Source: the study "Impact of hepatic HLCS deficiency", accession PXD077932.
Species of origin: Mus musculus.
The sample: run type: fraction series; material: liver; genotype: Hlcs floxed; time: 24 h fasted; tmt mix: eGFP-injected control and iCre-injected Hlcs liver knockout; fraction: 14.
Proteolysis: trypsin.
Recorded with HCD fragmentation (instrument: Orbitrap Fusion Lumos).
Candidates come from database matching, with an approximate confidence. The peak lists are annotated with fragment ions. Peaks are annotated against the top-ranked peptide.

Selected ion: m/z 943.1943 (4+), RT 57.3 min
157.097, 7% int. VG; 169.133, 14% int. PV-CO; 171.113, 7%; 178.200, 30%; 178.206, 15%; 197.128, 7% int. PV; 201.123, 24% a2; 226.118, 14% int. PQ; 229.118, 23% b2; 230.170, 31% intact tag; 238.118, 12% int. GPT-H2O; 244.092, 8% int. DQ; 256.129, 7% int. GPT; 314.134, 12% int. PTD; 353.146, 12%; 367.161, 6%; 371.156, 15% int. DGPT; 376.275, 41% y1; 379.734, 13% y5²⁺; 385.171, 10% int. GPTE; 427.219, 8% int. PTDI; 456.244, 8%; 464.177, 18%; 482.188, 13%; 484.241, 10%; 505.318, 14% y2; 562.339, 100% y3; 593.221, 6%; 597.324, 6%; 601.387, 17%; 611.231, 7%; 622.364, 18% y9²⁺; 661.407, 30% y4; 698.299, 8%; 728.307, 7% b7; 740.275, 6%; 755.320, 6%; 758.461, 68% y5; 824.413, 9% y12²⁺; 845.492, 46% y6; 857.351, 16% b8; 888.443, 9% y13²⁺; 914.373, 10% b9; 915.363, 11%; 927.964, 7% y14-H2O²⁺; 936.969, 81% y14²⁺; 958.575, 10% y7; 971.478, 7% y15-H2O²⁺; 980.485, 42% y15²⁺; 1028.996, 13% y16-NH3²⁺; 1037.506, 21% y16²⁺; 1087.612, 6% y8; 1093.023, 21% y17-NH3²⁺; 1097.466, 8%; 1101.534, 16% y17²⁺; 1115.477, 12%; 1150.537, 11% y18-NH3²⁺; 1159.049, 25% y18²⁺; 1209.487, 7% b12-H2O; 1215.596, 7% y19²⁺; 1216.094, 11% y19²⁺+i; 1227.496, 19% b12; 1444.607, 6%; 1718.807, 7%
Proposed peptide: VEEDGPTEGPTDILDQNSPQC(+57.02)EDREISPVGEK(+229.16)
Match confidence: 0.99
Modified residues: carbamidomethylation on C21 and a TMT 6/10/11-plex tag on K32
Elemental formula: C153[13C]4H250N41[15N]O63S
Monoisotopic mass: 3768.7475 Da
Matched intensity: 80%
From protein: Leucine-rich repeat flightless-interacting protein 1 (Lrrfip1, Q3UZ39)
Position in protein: 632-663
Protein's organism: Mus musculus